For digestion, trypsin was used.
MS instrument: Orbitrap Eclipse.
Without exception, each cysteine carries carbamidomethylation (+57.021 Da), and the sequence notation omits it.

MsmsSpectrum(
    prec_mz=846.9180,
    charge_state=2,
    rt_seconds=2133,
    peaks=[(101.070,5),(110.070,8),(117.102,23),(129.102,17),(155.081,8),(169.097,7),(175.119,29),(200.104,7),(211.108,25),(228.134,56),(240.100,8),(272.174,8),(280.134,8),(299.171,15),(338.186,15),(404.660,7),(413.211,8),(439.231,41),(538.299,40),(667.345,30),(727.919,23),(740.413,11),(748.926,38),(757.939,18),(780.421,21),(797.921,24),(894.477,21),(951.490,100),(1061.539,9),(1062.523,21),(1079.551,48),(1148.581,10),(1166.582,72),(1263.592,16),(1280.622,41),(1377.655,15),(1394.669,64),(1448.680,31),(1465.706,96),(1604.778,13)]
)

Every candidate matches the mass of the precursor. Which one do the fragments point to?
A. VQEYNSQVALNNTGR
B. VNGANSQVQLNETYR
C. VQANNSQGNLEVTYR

Option C. Count the b and y ions that match: 3 for A, 3 for B and 16 for C.

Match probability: 99%
What each peak is: 101.070 = Q immonium | 175.119 = y1 | 200.104 = int QA | 211.108 = b2-NH3 | 228.134 = b2 | 299.171 = b3 | 338.186 = y2 | 413.211 = b4 | 439.231 = y3 | 538.299 = y4 | 667.345 = y5 | 780.421 = y6 | 894.477 = y7 | 951.490 = y8 | 1061.539 = y9-H2O | 1062.523 = y9-NH3 | 1079.551 = y9 | 1148.581 = y10-H2O | 1166.582 = y10 | 1263.592 = y11-NH3 | 1280.622 = y11 | 1394.669 = y12 | 1448.680 = y13-NH3 | 1465.706 = y13